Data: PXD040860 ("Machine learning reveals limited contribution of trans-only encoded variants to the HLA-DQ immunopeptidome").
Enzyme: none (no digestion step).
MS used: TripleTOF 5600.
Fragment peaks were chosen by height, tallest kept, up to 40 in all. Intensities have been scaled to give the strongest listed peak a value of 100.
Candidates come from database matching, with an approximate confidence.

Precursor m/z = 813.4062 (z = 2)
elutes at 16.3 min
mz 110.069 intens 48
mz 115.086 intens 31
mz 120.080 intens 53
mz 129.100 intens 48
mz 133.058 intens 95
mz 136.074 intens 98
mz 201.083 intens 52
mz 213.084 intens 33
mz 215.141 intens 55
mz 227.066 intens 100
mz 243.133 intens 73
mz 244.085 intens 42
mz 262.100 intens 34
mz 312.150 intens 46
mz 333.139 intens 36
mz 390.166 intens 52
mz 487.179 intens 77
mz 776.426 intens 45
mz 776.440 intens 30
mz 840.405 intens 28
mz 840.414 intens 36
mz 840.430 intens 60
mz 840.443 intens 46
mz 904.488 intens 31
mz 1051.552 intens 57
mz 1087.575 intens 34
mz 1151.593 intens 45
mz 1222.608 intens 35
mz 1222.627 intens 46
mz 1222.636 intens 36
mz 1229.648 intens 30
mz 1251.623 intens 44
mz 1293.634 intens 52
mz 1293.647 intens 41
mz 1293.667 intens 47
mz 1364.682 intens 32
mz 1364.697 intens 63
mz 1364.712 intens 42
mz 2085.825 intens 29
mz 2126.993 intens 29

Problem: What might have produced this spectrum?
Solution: LEM[+15.9949]LSLHPDVAAAEN (0.99)

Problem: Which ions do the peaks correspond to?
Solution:
m/z 110.069: Imm-H
m/z 133.058: y1
m/z 215.141: a2
m/z 243.133: b2
m/z 262.100: y2
m/z 312.150: internal PDV
m/z 333.139: y3
m/z 390.166: b3
m/z 776.426: b7-CH4SO
m/z 840.430: b7
m/z 1087.575: b10-CH4SO
m/z 1222.608: b11
m/z 1229.648: b12-CH4SO
m/z 1293.647: b12
m/z 1364.682: b13

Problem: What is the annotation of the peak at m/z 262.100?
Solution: It is y2 at m/z 262.100: the last 2 residues (EN), charge 1+.

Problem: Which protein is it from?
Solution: Heparan sulfate glucosamine 3-O-sulfotransferase 1 (HS3ST1, O14792), residues 71 to 85.